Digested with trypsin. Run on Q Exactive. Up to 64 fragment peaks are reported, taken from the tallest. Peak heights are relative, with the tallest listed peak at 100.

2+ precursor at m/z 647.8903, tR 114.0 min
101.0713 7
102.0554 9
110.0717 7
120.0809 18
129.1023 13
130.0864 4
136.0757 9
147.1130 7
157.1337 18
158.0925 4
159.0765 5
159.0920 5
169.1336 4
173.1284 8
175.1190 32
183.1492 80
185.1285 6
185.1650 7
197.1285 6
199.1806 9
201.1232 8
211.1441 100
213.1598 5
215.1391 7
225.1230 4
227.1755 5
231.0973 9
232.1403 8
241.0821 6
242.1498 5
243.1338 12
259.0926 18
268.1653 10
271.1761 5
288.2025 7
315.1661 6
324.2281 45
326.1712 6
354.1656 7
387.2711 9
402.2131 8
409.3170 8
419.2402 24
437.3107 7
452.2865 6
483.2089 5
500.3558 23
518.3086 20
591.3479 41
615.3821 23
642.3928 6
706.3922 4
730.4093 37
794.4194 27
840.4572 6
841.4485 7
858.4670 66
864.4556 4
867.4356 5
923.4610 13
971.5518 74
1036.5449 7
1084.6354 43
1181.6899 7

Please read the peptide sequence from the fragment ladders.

The 2+ precursor at m/z 647.8903 corresponds to a neutral mass of 1293.766 Da.

Beginning at water plus a proton (19.018), read the y ions from the C-terminus:
y1 175.1190: +156.1012 = R
y2 288.2025: +113.0835 = L/I
y3 387.2711: +99.0686 = V
y4 500.3558: +113.0847 = L/I
y5 615.3821: +115.0263 = D
y6 730.4093: +115.0272 = D
y7 858.4670: +128.0577 = Q
y8 971.5518: +113.0848 = L/I
y9 1084.6354: +113.0836 = L/I
y10 1181.6899: +97.0545 = P
Difference between MH+ and the last y ion: 113.08 = L/I

Reading the b ions from the N-terminus, with a proton (1.007) as the start:
b2 211.1441: +210.1368 = a gap consistent with L/I + P
b3 324.2281: +113.0840 = L/I
b4 437.3107: +113.0826 = L/I

The matched peptide reads LPLLQDDIVLR and has a calculated mass of 1293.766 Da. Caveat: nothing in these steps tells L from I.

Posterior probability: 99%
Annotated peaks: 101.07 imm(Q), 158.09 y1-NH3, 175.12 y1, 183.15 a2, 185.17 internal-IV-CO, 199.18 internal-LL-CO, 211.14 b2, 213.16 internal-IV, 227.18 internal-LL, 242.15 internal-LQ, 271.18 y2-NH3, 288.20 y2, 324.23 b3, 387.27 y3, 409.32 a4, 437.31 b4, 452.29 internal-PLLQ, 500.36 y4, 591.35 y10++, 615.38 y5, 730.41 y6, 840.46 y7-H2O, 841.45 y7-NH3, 858.47 y7, 971.55 y8, 1084.64 y9, 1181.69 y10